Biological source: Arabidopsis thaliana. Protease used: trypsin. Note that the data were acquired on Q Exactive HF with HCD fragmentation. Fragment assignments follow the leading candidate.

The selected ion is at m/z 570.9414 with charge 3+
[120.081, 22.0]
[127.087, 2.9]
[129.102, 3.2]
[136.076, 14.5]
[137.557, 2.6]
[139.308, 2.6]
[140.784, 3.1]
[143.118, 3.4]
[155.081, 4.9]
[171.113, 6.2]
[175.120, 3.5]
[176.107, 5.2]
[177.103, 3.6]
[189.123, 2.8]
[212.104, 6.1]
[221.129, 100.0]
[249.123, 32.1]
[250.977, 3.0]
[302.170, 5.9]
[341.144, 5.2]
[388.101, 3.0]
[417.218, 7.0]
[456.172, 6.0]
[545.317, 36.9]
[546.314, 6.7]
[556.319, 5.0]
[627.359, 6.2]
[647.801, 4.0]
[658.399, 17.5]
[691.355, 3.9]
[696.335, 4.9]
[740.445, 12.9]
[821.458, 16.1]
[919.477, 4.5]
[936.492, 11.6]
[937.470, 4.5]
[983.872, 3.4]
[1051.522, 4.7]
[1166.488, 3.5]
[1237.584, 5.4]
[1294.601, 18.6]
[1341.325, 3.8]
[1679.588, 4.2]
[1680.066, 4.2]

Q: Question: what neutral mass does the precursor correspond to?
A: M = (m/z − 1.00728) × 3 = 1709.802 Da.

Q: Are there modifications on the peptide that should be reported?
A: No reportable modification.

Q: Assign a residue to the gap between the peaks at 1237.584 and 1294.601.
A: The interval measures 57.017 and matches glycine (G), residue mass 57.021.

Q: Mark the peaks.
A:
545.317,y5
658.399,y6
821.458,y7
936.492,y8
1051.522,y9
1237.584,y11
1294.601,y12
647.801,y12²⁺
696.335,y13²⁺
249.123,b2
417.218,b4
1166.488,b11
129.102,y1-H2O
919.477,y8-NH3
221.129,a2
127.087,int PG-CO
143.118,int LG-CO
155.081,int PG
171.113,int LG
212.104,int PGG
341.144,int PGGE
456.172,int PGGED
120.081,imm(F)
136.076,imm(Y)

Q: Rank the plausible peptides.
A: TFAPGGEDDYLGGQRK, probability 99%

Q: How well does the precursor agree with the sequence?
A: theoretical_mz=570.9409; error=+0.9 ppm.

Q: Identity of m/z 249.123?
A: Assignment for m/z 249.123: b2, i.e. the first 2 residues (TF), charge 1+.

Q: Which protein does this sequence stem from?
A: Low-temperature-induced 65 kDa protein (LTI65, Q04980), residues 205 to 220; it is shared, with other genes numbering 1.

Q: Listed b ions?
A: b2, b4 and b11.